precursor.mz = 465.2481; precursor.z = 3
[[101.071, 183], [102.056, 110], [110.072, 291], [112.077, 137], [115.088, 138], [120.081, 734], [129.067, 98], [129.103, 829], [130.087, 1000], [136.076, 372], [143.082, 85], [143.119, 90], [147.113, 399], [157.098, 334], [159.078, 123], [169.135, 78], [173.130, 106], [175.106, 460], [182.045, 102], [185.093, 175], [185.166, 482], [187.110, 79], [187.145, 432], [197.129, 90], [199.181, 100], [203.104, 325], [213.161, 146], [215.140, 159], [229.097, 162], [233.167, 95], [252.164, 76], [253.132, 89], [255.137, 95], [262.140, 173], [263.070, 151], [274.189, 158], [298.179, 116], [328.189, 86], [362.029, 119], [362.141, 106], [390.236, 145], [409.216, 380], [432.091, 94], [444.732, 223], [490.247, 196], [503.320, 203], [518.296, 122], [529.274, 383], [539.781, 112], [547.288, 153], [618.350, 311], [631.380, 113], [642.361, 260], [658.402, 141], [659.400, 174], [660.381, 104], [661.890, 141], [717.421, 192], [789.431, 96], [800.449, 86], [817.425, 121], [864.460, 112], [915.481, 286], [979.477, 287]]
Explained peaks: 147.113 -> y(1), 262.140 -> y(2), 390.236 -> y(3), 503.320 -> y(4), 252.164 -> y(4)(2+), 618.350 -> y(5), 717.421 -> y(6), 864.460 -> y(7), 979.477 -> y(8), 490.247 -> y(8)(2+), 539.781 -> y(9)(2+), 203.104 -> b(2), 129.103 -> y(1)-H2O, 130.087 -> y(1)-NH3, 187.110 -> y(3)-NH3(2+), 915.481 -> y(8)-CH4SO, 185.093 -> b(2)-H2O, 298.179 -> b(3)-H2O, 175.106 -> a(2), 328.189 -> int(LVD), 362.141 -> int(VDM[Oxidation])
Leading candidate: TTLVDM[Oxidation]VDLKDK - 99%
Modifications: oxidation on M6
Mass error: +3.9 ppm
Matched intensity: 42%
Backbone bonds with an ion: 10 of 11

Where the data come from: Sample organism: Saccharomyces cerevisiae. Sample conditions: material: mitochondria; genotype: fmp40 deletion; method: Orbitrap Exploris 480, DDA positive mode. The sample was digested using trypsin. Fragmentation was done with HCD.